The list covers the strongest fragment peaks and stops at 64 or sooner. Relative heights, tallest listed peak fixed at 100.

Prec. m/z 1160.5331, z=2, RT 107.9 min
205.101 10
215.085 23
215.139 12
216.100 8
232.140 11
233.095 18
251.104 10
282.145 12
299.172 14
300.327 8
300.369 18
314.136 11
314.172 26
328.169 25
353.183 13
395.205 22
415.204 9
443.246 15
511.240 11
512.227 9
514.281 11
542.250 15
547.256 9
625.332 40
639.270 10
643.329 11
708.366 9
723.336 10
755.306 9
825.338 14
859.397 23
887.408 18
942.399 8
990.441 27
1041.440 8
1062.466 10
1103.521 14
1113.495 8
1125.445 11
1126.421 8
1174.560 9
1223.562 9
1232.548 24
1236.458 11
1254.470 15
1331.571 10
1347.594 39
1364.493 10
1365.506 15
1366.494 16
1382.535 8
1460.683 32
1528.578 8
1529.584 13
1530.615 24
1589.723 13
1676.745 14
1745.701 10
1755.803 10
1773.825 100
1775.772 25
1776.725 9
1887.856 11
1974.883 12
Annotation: y3 +YEK[Label:2H(4)] 443.246, y4 +A 514.281, y5 +E 643.329, y7 +SE 859.397, y8 +M 990.441, y9 +L 1103.521, y11 +DE 1347.594, y12 +L 1460.683, y13 +E 1589.723, y14 +S 1676.745, y15 +P 1773.825, y15++ 887.408, y16 +N 1887.856, y17 +S 1974.883, b2 +MT 233.095, b5 +LSN 547.256, y15-H2O 1755.803, b2-H2O 215.085, b3-H2O 328.169, b4-H2O 415.204, a2 205.101, int(TL) 215.139, int(PSE) 314.136, int(PSELD) 542.250
Assignment: MTLSNPSELDELMSEEAYEK[Label:2H(4)] [very strong]
Mass error: +3.5 ppm | Intensity explained: 48% | Backbone bonds with an ion: 14 of 19 | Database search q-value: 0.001 | Species: Homo sapiens | Precursor neutral mass: 2319.052 Da | Order not fixed by the main ion series: M1-T2, D10-E11, S14-E15, Y18-K20

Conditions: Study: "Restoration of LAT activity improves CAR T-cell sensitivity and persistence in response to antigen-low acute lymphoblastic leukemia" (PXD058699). Derived from Homo sapiens. Recorded for this sample: strain: Jurkat (CD22BBz CAR clone) co-incubated with NALM6; material: cells; time: 15 min co-incubation; extract: phosphopeptides (TiO2 and Fe-NTA enrichment); fraction: high pH fraction 6. The sample was digested using trypsin. Instrument: Q Exactive HF-X (fragmentation by HCD).